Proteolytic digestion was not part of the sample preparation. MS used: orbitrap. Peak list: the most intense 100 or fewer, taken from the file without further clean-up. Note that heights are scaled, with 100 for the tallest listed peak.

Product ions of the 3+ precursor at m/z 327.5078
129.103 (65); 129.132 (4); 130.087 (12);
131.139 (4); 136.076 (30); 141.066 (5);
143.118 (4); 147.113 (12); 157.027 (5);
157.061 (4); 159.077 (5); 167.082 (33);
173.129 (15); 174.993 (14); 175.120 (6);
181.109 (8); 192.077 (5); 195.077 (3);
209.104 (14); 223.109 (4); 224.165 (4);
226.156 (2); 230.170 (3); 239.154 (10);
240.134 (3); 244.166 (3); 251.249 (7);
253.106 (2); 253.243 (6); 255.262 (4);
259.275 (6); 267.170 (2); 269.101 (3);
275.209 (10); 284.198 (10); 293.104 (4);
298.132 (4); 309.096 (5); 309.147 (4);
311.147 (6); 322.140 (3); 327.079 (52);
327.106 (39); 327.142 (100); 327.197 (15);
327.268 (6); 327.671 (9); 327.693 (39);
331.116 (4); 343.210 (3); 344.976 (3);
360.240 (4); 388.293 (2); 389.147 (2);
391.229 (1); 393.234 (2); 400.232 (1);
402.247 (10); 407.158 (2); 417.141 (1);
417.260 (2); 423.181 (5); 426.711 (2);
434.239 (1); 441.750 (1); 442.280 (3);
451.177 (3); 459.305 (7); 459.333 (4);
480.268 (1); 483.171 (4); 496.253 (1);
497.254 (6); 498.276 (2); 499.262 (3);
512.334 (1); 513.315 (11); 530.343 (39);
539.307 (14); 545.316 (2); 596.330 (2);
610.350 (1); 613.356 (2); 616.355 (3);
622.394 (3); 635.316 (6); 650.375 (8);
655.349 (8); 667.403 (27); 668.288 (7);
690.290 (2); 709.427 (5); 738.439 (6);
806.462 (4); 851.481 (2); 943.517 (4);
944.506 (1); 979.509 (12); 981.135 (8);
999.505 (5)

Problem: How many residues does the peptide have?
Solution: Its length is 9 residues.

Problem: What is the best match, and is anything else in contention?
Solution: {"(-17.03)-QMAHAVRGK": "99%"}

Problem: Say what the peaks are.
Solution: 129.103 [y1-H2O] | 530.343 [y5] | 667.403 [y6] | 147.113 [y1] | 130.087 [y1-NH3] | 513.315 [y5-NH3] | 650.375 [y6-NH3] | 459.305 [y4] | 738.439 [y7] | 311.147 [b6++] | 423.181 [a4] | 360.240 [y3] | 343.210 [y3-NH3] | 442.280 [y4-NH3] | 451.177 [b4]